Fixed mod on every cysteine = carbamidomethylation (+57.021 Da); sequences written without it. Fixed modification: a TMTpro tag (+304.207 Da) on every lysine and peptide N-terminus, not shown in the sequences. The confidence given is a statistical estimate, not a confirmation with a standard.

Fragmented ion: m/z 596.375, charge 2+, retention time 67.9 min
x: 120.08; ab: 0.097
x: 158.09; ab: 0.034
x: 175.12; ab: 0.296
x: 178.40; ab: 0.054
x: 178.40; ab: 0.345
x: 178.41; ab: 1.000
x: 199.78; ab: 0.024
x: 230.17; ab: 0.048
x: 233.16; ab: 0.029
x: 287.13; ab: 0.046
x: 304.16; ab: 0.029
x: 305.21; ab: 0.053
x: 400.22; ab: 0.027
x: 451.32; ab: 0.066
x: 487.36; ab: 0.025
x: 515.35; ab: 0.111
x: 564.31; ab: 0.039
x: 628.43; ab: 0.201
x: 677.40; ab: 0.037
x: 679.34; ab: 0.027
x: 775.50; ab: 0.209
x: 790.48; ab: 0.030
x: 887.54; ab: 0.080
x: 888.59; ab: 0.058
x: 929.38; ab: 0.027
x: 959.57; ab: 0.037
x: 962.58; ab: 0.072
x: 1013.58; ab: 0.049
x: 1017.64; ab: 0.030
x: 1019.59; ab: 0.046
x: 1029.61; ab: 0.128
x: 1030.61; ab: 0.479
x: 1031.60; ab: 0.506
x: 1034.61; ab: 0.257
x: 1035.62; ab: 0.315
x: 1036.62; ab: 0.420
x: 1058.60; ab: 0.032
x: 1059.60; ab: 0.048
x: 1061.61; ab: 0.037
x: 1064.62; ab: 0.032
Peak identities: [(175.12, "y1+"), (304.16, "y2+"), (564.31, "y4+"), (677.40, "y5+"), (790.48, "y6+"), (515.35, "b2+"), (628.43, "b3+"), (775.50, "b4+"), (888.59, "b5+"), (1017.64, "b6+"), (158.09, "y1-NH3+"), (287.13, "y2-NH3+"), (400.22, "y3-NH3+"), (487.36, "a2+"), (120.08, "imm(F)"), (305.21, "whole tag")]
Match: PLLFLER (confidence 99%)
Mods: only the fixed ones
Chemical formula: C51[13C]7H95N11[15N]2O13
Bond coverage: 6 of 6
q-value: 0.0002
Neutral mass: 1190.735 Da

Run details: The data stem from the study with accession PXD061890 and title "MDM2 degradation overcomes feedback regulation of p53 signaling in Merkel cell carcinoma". This one is from Homo sapiens. Proteolysis: trypsin. Instrument: Orbitrap Fusion Lumos, HCD.